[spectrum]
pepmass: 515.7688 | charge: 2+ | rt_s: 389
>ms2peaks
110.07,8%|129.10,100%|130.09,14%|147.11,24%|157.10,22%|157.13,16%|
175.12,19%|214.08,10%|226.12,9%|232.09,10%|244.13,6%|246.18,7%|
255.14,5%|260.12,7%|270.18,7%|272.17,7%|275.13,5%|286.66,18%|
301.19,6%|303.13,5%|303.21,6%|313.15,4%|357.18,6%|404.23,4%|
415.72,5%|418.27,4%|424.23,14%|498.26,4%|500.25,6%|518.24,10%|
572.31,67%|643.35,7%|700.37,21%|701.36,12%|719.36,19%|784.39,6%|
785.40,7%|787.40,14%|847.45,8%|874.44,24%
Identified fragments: y1 +R 175.12, y4 +TAG 404.23, y6 +PA 572.31, y6²⁺ 286.66, y7 +A 643.35, y8 +G 700.37, y9 +S 787.40, y10 +S 874.44, b2 +GV 157.10, b3 +S 244.13, b3-H2O 226.12, b4-H2O 313.15, a2 129.10, int. SSG-H2O 214.08, int. SSG 232.09, int. SSGA 303.13
ID: GVSSGAPATAGR (high)
Mods: none; Formula: C41H71N15O16; Monoisotopic mass: 1029.5203 Da; Precursor mass error: +2.6 ppm; Bond coverage: 7 of 11; Protein: Trichohyalin-plectin-homology domain-containing protein (CHLRE_02g073500v5, A0A2K3DZY8); Protein's organism: Chlamydomonas reinhardtii; Stretches of unproven order: G1-V2, P7-A8, T9-G11

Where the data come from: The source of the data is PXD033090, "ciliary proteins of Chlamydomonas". Sample from Chlamydomonas reinhardtii. Sample conditions: strain: 21gr (CC-1690, mt+); genotype: wild type; material: cilia. The peptides result from digestion with trypsin. The mass spectrometer used was Q Exactive HF, with HCD as the fragmentation method.